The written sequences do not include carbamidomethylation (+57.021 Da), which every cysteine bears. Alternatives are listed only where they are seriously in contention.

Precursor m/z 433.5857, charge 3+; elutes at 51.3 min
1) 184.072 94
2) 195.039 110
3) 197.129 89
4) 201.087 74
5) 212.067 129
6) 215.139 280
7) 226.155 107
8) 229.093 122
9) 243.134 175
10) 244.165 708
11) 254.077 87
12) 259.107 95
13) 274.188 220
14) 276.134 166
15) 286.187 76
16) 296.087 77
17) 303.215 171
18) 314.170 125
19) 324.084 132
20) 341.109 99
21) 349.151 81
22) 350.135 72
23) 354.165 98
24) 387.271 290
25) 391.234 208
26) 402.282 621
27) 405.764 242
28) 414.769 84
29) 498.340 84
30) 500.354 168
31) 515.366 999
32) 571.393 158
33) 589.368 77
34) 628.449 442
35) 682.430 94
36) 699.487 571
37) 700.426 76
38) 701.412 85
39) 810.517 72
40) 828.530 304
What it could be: {"NNELEALLVRK": "99%"}
Modifications: none | Precursor error: -0.1 ppm | Matched intensity: 59% | Cleavages seen: 7 of 10 | Observed mass: 1297.735 Da | Stretches of unproven order: E3-L4, R10-K11
Labelled peaks: 201.09: EA internal; 212.07: b2-NH3; 215.14: EL-CO internal; 229.09: b2; 243.13: EL internal; 286.19: y2-NH3; 303.22: y2; 314.17: LEA internal; 341.11: b3-NH3; 402.28: y3; 405.76: y7-H2O 2+; 414.77: y7 2+; 498.34: y4-NH3; 515.37: y4; 628.45: y5; 699.49: y6; 810.52: y7-H2O; 828.53: y7

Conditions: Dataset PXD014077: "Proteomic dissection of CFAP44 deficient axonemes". Origin (species): Leishmania mexicana MHOM/GT/2001/U1103. Experimental condition: strain: MHOM/GT/2001/U1103 Cas9 T7; material: flagellar skeletons (axonemes) of promastigotes; genotype: parental (Cas9 T7); extract: detergent- and salt-insoluble flagellar skeleton fraction. Protein cleavage by trypsin. Tandem mass spectra were obtained on Q Exactive by means of HCD fragmentation.